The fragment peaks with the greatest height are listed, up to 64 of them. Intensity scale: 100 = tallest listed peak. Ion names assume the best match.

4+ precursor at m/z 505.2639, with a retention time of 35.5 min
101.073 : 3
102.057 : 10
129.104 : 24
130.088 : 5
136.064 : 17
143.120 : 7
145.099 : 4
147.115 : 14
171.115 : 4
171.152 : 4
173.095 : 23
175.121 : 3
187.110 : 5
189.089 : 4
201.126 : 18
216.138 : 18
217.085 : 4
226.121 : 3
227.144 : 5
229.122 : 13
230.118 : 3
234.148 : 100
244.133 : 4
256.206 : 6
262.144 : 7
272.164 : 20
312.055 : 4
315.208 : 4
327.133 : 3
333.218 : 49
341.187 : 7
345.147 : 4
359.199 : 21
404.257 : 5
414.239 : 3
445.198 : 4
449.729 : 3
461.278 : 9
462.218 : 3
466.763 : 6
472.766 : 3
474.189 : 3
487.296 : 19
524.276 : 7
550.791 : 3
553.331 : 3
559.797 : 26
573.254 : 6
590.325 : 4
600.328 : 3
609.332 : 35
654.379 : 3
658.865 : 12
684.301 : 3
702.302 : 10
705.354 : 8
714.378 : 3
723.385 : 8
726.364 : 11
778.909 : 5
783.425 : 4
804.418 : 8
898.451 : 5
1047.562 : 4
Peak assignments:
ion	m/z
y1	147.115
y2	262.144
y4	461.278
y5	590.325
y6	705.354
y7	804.418
y8 2+	466.763
y9 2+	524.276
y10 2+	559.797
y11 2+	609.332
y12 2+	658.865
y13 2+	723.385
b2	229.122
b4	445.198
b5	573.254
b6	702.302
y1-H2O	129.104
y1-NH3	130.088
y2-H2O	244.133
y3-NH3 2+	187.110
y10-H2O 2+	550.791
y11-H2O 2+	600.328
y13-H2O 2+	714.378
y14-NH3 2+	778.909
b6-H2O	684.301
a2	201.126
internal DTQ-H2O	327.133
internal DTQ	345.147
internal VADK	414.239
internal EDTQ	474.189
imm. Q	101.073
imm. E	102.057
Peptide: VEDTQEVVADKVDEAKDK
Conf.: 0.99
Formula: C84H140N22O35 | Mass error: +20.5 ppm | Share of listed intensity explained: 42% | Cleavages seen: 14 of 17 | Neutral mass: 2017.026 Da

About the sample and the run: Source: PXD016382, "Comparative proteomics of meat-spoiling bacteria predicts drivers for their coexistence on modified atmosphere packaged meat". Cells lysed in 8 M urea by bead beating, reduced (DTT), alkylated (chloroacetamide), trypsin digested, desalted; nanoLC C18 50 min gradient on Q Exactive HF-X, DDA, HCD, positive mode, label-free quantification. Conditions of this sample: material: bacterial cells; medium: meat simulation medium; time: exponential growth phase. Cleavage enzyme: trypsin. The measurements used Q Exactive HF-X as the mass spectrometer and HCD for fragmentation.